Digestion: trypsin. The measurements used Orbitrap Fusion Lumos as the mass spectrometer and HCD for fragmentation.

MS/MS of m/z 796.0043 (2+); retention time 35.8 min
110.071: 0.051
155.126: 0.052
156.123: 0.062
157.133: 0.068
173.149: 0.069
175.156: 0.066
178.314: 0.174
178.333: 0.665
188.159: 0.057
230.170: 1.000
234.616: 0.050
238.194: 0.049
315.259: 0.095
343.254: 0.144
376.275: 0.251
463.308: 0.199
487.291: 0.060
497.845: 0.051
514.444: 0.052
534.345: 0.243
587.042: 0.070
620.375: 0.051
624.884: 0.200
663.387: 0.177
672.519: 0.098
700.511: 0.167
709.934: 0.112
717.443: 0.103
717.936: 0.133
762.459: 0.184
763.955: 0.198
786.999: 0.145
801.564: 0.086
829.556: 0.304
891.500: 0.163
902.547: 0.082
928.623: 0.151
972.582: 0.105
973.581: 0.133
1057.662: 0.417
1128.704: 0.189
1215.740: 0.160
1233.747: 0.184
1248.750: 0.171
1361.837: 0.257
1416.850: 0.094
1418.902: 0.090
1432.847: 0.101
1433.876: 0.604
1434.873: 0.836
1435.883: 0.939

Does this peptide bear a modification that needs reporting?
Yes: a TMT 6/10/11-plex tag on the N-terminus, a TMT 6/10/11-plex tag on K2 and a TMT 6/10/11-plex tag on K8.

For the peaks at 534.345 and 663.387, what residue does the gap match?
The separation is 129.042, consistent with glutamate (E) at residue mass 129.043.

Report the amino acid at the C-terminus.
The residue is lysine (K).

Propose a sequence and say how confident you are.
(tmt)-LK(tmt)EVEASK(tmt) 99%

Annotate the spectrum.
376.28 y1 +K(tmt), 463.31 y2 +S, 534.35 y3 +A, 663.39 y4 +E, 762.46 y5 +V, 891.50 y6 +E, 1248.75 y7 +K(tmt), 624.88 y7^2+, 343.25 b1 +(tmt)-L, 700.51 b2 +K(tmt), 829.56 b3 +E, 928.62 b4 +V, 1057.66 b5 +E, 1128.70 b6 +A, 1215.74 b7 +S, 315.26 a1, 672.52 a2, 801.56 a3, 787.00 p-18^2+, 230.17 whole tag

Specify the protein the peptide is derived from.
Protein kinase C and casein kinase substrate in neurons protein 3 (PACSIN3, Q9UKS6), residues 147 to 154.

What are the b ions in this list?
b1, b2, b3, b4, b5, b6 and b7.

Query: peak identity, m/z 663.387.
The signal at m/z 663.387 corresponds to y4, namely the last 4 residues (EASK), charge 1+.

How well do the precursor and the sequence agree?
Since the calculated m/z is 796.0053, the error works out to -1.3 ppm.